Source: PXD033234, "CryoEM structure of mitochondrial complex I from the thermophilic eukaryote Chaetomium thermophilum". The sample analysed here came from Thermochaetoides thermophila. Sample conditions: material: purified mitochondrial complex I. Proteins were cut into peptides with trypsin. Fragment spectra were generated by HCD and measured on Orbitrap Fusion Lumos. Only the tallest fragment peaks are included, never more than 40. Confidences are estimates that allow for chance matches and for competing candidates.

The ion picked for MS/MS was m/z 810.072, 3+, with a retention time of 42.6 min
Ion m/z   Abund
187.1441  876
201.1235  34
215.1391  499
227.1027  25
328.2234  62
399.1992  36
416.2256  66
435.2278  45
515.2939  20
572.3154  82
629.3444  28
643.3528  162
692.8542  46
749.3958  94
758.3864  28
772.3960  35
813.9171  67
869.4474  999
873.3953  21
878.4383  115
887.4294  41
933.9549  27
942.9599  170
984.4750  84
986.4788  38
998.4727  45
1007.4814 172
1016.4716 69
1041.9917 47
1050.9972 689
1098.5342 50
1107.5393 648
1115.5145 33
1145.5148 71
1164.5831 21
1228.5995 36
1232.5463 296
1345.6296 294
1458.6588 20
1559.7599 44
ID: TLLSEEEEIRLMDPEAGVGPSR, 0.99
Chemical formula: C102H170N28O38S
Theoretical neutral mass: 2427.1952 Da
Explained intensity: 84%
Cleavages seen: 17 of 21
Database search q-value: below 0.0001
Source protein: Putative phosphate metabolism protein (CTHT_0037950, G0S887)
Position in protein: 706-727
Species: Chaetomium thermophilum
Precursor neutral mass: 2427.194 Da
Assignments: 187.1441: a2, 201.1235: int. LS, 215.1391: b2, 227.1027: int. PE, 328.2234: b3, 399.1992: y4-NH3, 416.2256: y4, 435.2278: y9^2, 515.2939: y5, 572.3154: y6, 643.3528: y7, 692.8542: y13^2, 749.3958: y14^2, 772.3960: y8, 813.9171: y15^2, 869.4474: y9, 878.4383: y16^2, 933.9549: y17-H2O^2, 942.9599: y17^2, 984.4750: y10, 1007.4814: y18^2, 1041.9917: y19-H2O^2, 1050.9972: y19^2, 1098.5342: y20-H2O^2, 1107.5393: y20^2, 1115.5145: y11, 1228.5995: y12, 1559.7599: b13